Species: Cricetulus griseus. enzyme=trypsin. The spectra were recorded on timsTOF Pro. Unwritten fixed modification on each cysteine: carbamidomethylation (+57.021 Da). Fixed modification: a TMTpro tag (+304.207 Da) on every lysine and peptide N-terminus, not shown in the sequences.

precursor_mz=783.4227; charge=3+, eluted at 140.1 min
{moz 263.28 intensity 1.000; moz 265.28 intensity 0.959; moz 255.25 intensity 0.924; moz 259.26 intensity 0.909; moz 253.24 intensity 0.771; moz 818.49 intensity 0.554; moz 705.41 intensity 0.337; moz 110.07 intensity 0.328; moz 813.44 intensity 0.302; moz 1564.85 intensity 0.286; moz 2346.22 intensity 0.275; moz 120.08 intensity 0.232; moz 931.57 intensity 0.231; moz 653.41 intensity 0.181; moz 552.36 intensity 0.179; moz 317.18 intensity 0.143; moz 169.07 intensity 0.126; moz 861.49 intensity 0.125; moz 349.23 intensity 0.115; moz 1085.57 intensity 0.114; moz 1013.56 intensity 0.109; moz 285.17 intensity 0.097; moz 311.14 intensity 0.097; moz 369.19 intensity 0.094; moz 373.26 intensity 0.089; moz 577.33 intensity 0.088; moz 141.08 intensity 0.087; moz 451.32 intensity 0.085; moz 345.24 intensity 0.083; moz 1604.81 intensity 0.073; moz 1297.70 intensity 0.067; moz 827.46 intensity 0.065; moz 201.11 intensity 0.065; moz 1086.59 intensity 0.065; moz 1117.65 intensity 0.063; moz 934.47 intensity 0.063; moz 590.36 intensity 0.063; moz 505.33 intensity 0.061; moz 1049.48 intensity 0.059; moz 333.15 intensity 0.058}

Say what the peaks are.
y1 +K = 451.32, y2 +T = 552.36, y3 +T = 653.41, y4 +C = 813.44, y6 +TV = 1013.56, b4 = 705.41, b5 +L = 818.49, b6 +I = 931.57, b8 +EG = 1117.65

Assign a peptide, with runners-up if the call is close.
ATLDLIEGSMTVCTTK 99%

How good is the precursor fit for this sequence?
The m/z should be 783.4281 in theory, so the error is -6.9 ppm.

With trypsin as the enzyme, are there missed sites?
There are none.